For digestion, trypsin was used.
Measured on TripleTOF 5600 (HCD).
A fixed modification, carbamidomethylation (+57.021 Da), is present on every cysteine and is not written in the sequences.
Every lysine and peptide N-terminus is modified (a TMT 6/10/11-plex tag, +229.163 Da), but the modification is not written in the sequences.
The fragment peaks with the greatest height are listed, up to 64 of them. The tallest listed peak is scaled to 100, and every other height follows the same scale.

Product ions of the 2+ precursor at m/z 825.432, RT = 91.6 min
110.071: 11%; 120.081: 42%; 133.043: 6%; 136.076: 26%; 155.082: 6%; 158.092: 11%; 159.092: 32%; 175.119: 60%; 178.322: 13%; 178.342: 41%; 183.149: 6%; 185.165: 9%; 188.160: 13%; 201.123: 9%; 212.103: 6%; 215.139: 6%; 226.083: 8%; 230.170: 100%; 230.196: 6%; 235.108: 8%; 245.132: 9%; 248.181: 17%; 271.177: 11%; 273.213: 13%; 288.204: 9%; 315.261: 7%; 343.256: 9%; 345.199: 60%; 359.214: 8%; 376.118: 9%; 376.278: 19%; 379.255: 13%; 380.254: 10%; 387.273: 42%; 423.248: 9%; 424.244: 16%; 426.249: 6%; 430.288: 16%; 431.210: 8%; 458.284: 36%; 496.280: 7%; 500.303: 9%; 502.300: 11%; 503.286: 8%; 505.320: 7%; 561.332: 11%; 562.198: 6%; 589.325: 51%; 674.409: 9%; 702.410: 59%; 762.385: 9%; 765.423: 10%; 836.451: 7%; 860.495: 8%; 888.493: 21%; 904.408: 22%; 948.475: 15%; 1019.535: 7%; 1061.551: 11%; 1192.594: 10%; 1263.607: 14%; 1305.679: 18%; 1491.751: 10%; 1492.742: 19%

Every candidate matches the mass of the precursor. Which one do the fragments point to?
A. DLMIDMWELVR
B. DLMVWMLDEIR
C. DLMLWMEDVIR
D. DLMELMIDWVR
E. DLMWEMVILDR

Answer: C
Number of matched b and y ions: 11 for A, 8 for B, 16 for C, 7 for D and 7 for E.

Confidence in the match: very high
What each peak is: 158.092: y1-NH3+, 159.092: Imm-W, 175.119: y1+, 230.170: intact tag, 245.132: internal LM, 271.177: y2-NH3+, 288.204: y2+, 345.199: b1+, 376.118: internal MED, 387.273: y3+, 430.288: a2+, 458.284: b2+, 502.300: y4+, 561.332: a3+, 562.198: internal WMED, 589.325: b3+, 702.410: b4+, 762.385: y6+, 860.495: a5+, 888.493: b5+, 948.475: y7+, 1019.535: b6+, 1061.551: y8+, 1192.594: y9+, 1263.607: b8+, 1305.679: y10+